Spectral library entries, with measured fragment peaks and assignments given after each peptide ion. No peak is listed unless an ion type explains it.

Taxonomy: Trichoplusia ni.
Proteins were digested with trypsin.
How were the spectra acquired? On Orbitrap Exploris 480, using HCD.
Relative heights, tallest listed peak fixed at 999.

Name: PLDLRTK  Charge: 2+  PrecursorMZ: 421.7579
129.1022 37 y1-H2O
130.0861 17 y1-NH3
147.1128 19 y1
183.1490 715 a2
201.1233 12 LD-CO internal
211.1438 127 b2
229.1181 17 LD internal
230.1502 11 y2-H2O
248.1605 25 y2
259.1757 11 y4++
270.1923 18 LR internal
298.1819 11 b5++
326.1711 83 b3
373.2322 41 y6++
385.2192 38 DLR internal
404.2606 46 y3
412.7530 22 precursor-H2O++
413.2494 19 precursor-NH3++
486.2658 13 DLRT internal
498.3030 28 LDLR internal
499.3377 22 y4-H2O
500.3181 47 y4-NH3
517.3452 664 y4
614.3613 51 y5-H2O
615.3461 68 y5-NH3
632.3724 999 y5
727.4470 42 y6-H2O
728.4291 50 y6-NH3
745.4565 809 y6
Certainty: near certain, 99%

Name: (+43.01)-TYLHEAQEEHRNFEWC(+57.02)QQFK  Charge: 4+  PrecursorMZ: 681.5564
120.0807 495 imm. F
129.1022 490 y1-H2O
130.0863 175 y1-NH3
133.0432 185 imm. C(cam)
136.0756 999 imm. Y
145.0608 254 b1
147.1125 320 y1
159.0917 496 imm. W
251.1503 239 LH internal
267.1093 249 HE internal
290.1134 436 b2-H2O
294.1816 218 y2
380.1931 117 LHE internal
405.2133 111 y3-NH3
440.1924 103 y6-NH3++
533.2729 245 y4-NH3
550.3000 141 y4
609.9404 134 b14+++
687.3074 124 b5
693.3032 110 y5-NH3
710.3273 422 y5
758.3463 174 b6
768.3415 667 y17+++
790.3638 348 y11++
806.0351 158 y18+++
806.3718 283 y18+++ M+1
854.8877 170 y12++
860.3899 183 y19+++
896.4052 432 y6
914.4086 145 b14++
914.9091 252 b14++ M+1
919.4100 170 y13++
998.9359 109 b15-NH3++
1010.4408 144 y15-NH3++
1018.9511 320 y15++
1074.9662 126 y16-NH3++
1075.4713 197 y16-NH3++ M+1
1083.4810 234 y16++
1083.9797 422 y16++ M+1
Certainty: very likely, 85%

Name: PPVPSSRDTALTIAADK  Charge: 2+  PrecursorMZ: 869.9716
129.1020 226 y1-H2O
130.0860 179 y1-NH3
147.1125 387 y1
167.1176 85 a2
169.1331 123 PV-CO internal
195.1124 219 b2
197.1280 122 PV internal
244.1287 76 y2-H2O
262.1391 566 y2
294.1808 610 b3
333.1763 520 y3
404.2130 651 y4
517.2972 177 y5
561.3000 118 b11++
602.8182 143 b12-H2O++
611.8241 480 b12++
618.3449 161 y6
659.3610 182 b13-H2O++
668.3669 381 b13++
703.8847 621 b14++
723.3820 247 y14++
739.4045 317 b15++
772.9154 84 y15++
773.4194 91 y15++ M+1
796.9169 923 b16++
797.4182 999 b16++ M+1
821.4430 564 y16++
836.4241 155 b8
860.9635 419 precursor-H2O++
861.4625 698 precursor-NH3++
903.5131 97 y9
1008.5082 81 b10
1093.5990 60 a11
1121.5944 183 b11
1204.6294 130 b12-H2O
1222.6425 185 b12
1307.7292 190 a13
1335.7250 279 b13
1378.7697 131 a14
1406.7606 310 b14
1427.7450 74 y14-H2O
1428.7432 96 y14-NH3
1445.7570 672 y14
1449.8029 116 a15
1477.7970 246 b15
1544.8230 94 y15
1592.8267 200 b16
1641.8793 121 y16
Certainty: near certain, 99%

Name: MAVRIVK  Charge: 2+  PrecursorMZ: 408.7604
129.1023 321 y1-H2O
130.0863 376 y1-NH3
147.1128 327 y1
175.0899 333 a2
203.0848 157 b2
229.6305 66 b4++
246.1810 65 y2
286.1718 52 b5++
327.2140 40 AVR internal
343.2384 59 y6++
440.2977 30 AVRI internal
458.2538 240 b4
468.3290 23 VRIV internal
498.3405 26 y4-NH3
515.3656 78 y4
543.3438 114 a5
571.3386 259 b5
597.4087 70 y5-NH3
614.4350 463 y5
642.4131 228 a6
668.4473 106 y6-NH3
670.4075 217 b6
685.4723 999 y6
Certainty: near certain, 99%